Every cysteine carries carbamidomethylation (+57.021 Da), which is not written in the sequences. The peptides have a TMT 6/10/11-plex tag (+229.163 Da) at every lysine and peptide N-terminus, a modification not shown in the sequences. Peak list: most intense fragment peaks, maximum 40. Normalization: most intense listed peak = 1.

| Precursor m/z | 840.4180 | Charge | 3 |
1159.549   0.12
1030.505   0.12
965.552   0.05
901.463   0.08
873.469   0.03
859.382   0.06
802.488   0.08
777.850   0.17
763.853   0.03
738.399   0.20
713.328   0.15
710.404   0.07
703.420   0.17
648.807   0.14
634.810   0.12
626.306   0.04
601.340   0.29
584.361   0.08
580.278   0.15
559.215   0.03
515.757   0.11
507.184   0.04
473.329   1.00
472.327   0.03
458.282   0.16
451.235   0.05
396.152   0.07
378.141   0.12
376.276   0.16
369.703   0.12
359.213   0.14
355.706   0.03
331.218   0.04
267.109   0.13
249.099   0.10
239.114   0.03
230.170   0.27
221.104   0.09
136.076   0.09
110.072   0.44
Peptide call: EVE[+14.0157]HYEEHEEYVTEPK
Reliability: 0.90
Chemical formula: C107[13C]8H169N23[15N]2O38 | Monoisotopic mass: 2518.2269 Da | Explained intensity: 93% | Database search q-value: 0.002 | Protein match: Titin (Ttn, A2ASS6) | Position in protein: 10649-10664 | Taxon: Mus musculus
Peak assignments: {"y1": 376.276, "y2": 473.329, "y4": 703.420, "y5": 802.488, "y6": 965.552, "b1": 359.213, "b2": 458.282, "b3": 601.340, "b4": 738.399, "b4^2": 369.703, "b5": 901.463, "b5^2": 451.235, "b6": 1030.505, "b6^2": 515.757, "b7": 1159.549, "b7^2": 580.278, "b8^2": 648.807, "b9^2": 713.328, "b10^2": 777.850, "b11^2": 859.382, "y3-H2O": 584.361, "a1": 331.218, "a4": 710.404, "a5": 873.469, "int. EH-CO": 239.114, "int. EH-H2O": 249.099, "int. EH": 267.109, "int. EEH-H2O": 378.141, "int. EEH": 396.152, "int. HYEE": 559.215, "imm(H)": 110.072, "imm(Y)": 136.076, "intact tag": 230.170}

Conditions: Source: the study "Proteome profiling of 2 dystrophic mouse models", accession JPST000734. Organism: Mus musculus. Experimental condition: strain: C57BL/6 background; material: tibialis anterior muscle; health: mixed: healthy and Duchenne muscular dystrophy models; time: 16 weeks of age; multiplexed genotypes: wild type, mdx, mdx52 (3 mice each); fraction: IEF fraction 45. Proteolysis was carried out with trypsin. The peptide ions were fragmented by HCD; the mass spectrometer was Q Exactive.